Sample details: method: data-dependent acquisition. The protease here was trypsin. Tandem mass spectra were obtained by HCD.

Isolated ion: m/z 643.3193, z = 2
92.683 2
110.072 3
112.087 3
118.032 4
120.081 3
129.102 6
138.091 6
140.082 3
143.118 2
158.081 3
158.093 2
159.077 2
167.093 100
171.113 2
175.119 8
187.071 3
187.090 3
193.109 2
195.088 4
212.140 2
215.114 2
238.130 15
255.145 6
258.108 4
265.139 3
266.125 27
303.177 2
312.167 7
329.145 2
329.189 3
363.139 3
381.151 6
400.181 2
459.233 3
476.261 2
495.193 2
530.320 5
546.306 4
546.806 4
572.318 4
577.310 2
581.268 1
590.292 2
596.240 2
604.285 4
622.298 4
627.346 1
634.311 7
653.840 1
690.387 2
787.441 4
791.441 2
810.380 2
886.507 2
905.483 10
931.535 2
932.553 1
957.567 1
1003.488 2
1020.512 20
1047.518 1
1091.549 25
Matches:
* H[Carbamidomethyl]ADNTLTFGPR (0.55)
* [Carbamidomethyl]-HADNTLTFGPR (0.35)
The site of the modification is ambiguous.
Labelled peaks for the leading candidate:
110.07,imm(H)
112.09,imm(R-NH3)
120.08,imm(F)
158.09,y1-NH3+
159.08,int. AD-CO
167.09,a1+
175.12,y1+
187.07,int. AD
238.13,a2+
255.15,y2-NH3+
266.13,b2+
312.17,y3-NH3+
329.19,y3+
363.14,b3-H2O+
381.15,b3+
459.23,y4-NH3+
476.26,y4+
495.19,b4+
577.31,y5+
596.24,b5+
634.31,p-H2O++
690.39,y6+
791.44,y7+
810.38,b7+
905.48,y8+
1003.49,y9-NH3+
1020.51,y9+
1091.55,y10+